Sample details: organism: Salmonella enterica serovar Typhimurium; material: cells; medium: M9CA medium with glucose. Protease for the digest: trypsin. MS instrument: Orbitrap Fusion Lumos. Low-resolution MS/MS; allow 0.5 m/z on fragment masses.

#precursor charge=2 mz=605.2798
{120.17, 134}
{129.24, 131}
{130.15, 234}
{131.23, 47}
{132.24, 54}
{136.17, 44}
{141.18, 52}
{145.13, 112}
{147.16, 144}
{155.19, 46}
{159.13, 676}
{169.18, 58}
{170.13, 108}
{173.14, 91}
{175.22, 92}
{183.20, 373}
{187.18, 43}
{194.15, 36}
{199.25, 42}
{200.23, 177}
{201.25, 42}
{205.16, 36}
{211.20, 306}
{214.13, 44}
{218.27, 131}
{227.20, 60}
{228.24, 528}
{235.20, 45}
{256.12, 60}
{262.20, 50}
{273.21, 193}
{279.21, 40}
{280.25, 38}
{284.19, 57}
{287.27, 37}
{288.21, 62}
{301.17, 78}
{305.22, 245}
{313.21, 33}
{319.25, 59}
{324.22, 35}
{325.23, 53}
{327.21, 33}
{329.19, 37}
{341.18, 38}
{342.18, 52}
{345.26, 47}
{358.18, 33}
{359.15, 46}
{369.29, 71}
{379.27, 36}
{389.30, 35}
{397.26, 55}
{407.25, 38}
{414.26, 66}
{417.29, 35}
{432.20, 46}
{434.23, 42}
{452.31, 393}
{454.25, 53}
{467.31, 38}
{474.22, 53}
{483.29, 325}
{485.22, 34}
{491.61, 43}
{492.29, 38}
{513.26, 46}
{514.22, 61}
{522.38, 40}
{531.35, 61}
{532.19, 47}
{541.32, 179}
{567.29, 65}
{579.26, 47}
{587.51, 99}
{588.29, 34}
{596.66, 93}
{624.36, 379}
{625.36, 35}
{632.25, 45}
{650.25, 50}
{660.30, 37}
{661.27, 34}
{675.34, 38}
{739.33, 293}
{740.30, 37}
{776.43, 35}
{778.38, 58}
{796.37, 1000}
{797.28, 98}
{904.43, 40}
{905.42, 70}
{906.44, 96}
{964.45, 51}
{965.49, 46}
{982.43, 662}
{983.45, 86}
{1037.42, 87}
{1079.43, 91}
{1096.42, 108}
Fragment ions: 147.16 is y1 | 218.27 is y2 | 305.22 is y3 | 452.31 is y4 | 567.29 is y5 | 624.36 is y6 | 739.33 is y7 | 796.37 is y8 | 982.43 is y9 | 1096.42 is y10 | 228.24 is b2 | 414.26 is b3 | 905.42 is b8 | 130.15 is y1-NH3 | 287.27 is y3-H2O | 288.21 is y3-NH3 | 434.23 is y4-H2O | 778.38 is y8-H2O | 1079.43 is y10-NH3 | 211.20 is b2-NH3 | 397.26 is b3-NH3 | 454.25 is b4-NH3 | 200.23 is a2 or y2-H2O | 120.17 is F immonium | 159.13 is W immonium | 797.28 is y8+i | 983.45 is y9+i
First choice: LNWGDGDFSAK
Confidence: 99%
PTMs: none | Precursor error: -1.0 ppm | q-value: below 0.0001 | Precursor neutral mass: 1208.545 Da | Residues the ladder does not order: none